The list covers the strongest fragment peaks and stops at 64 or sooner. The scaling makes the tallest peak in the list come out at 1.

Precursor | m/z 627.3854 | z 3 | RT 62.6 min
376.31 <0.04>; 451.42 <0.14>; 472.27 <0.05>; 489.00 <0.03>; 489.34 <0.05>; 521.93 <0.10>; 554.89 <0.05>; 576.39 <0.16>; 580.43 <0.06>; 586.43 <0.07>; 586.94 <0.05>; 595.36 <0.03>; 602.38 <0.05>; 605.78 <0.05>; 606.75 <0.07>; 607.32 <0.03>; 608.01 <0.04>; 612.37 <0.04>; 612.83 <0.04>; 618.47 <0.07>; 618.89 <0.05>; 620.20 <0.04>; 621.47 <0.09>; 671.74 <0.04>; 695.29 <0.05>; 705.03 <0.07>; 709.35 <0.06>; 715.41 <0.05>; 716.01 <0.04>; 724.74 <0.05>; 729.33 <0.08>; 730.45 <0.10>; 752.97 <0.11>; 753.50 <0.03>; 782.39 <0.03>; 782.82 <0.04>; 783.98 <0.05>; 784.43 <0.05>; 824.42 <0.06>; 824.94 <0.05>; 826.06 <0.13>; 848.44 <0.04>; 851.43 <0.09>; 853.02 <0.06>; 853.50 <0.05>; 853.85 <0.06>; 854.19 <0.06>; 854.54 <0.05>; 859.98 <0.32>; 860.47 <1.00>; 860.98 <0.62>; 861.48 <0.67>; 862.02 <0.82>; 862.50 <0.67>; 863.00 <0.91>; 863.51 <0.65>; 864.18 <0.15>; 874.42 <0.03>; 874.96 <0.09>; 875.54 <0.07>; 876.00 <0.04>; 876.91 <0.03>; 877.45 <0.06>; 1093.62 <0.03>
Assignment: (tmtpro)-AILQATLREEK(tmtpro)
Est. probability: 90%
Calculated mass: 1879.1388 Da | Precursor error: -2.3 ppm | Matched intensity: 9% | Backbone bonds with an ion: 7 of 10 | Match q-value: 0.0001 | Protein: Aminoacyl tRNA synthase complex-interacting multifunctional protein 1 (AIMP1, Q12904) | Location: 36-46 | Stretches of unproven order: A5-R8
Fragment annotation:
  451.42 y1
  580.43 y2
  709.35 y3
  752.97 y10(2+)
  376.31 b1
  489.34 b2
  602.38 b3
  730.45 b4
  586.43 b8(2+)
  621.47 precursor-H2O(3+)

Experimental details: The sample is from Homo sapiens. Recorded for this sample: material: cultured cells; mixed conditions: mesothelioma patient-derived cell lines 7T, 8T, 13T and healthy primary control cells. The proteins were cleaved with trypsin. Setup: Orbitrap Fusion Lumos, CID. MS2 resolution: low (0.5 m/z tolerance).